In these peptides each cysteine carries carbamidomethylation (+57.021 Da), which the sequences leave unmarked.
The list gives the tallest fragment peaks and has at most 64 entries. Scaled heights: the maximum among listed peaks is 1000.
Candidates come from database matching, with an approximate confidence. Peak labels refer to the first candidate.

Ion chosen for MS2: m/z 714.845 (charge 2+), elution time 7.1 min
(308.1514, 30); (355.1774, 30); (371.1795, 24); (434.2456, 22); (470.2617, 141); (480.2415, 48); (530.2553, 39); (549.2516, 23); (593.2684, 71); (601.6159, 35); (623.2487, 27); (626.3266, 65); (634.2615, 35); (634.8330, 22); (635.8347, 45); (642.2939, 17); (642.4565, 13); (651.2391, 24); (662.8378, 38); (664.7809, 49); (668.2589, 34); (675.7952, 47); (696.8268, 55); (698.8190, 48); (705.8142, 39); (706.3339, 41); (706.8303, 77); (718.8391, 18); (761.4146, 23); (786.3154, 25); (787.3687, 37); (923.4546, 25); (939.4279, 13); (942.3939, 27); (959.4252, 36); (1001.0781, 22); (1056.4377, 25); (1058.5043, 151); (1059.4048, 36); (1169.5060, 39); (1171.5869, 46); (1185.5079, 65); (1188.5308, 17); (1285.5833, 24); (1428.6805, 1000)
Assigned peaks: y4 470.2617, y6 761.4146, y8 1058.5043, y9 1171.5869, y10^2 634.8330, b3 371.1795, b5 668.2589, b7 959.4252, b9 1185.5079, b9^2 593.2684, b7-17 942.3939, precursor-17^2 706.3339, precursor 1428.6805, internal CYKP 549.2516
Rank 1: CPIHCYKPEPK
Match probability: 99%
Elemental formula: C63H97N17O17S2; Explained intensity: 62%; Cleavages seen: 6 of 10; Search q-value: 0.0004; Residues the ladder does not order: H4-C5, Y6-K7, P8-E9, P10-K11

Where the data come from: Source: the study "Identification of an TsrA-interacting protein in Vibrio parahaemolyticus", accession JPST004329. TsrA-His6 immobilised on Ni-NTA beads and incubated with V. parahaemolyticus lysate; bound proteins separated by SDS-PAGE, Coomassie stained, ~17 kDa band excised for LC-MS/MS protein identification. The sample: organism: Vibrio parahaemolyticus; strain: RIMD2210633. For digestion, trypsin was used.